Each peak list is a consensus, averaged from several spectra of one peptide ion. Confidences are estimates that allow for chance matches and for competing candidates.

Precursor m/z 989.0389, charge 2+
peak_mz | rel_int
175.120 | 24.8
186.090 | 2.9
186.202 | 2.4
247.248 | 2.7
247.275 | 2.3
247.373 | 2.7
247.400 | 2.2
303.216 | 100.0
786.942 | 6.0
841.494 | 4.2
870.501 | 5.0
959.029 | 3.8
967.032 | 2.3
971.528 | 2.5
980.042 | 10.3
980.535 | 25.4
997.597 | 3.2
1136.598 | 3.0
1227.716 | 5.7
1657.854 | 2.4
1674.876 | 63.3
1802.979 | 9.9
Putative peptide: FKEFWIERPKPTDKR
Estimated confidence: strong, 90%
Modifications: none; Matched intensity: 88%; Species: Escherichia coli; Stretches of unproven order: F1-E3, F4-E7, P9-D13
Peak annotations: 303.216: y2, 1674.876: b13, 980.535: precursor-NH3++, 175.120: y1, 980.042: precursor-H2O++, 1802.979: b14, 786.942: y12++, 841.494: y7, 997.597: y8, 1136.598: b8, 1657.854: b13-NH3

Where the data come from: The sample was taken from Escherichia coli. Which fragmentation method? HCD.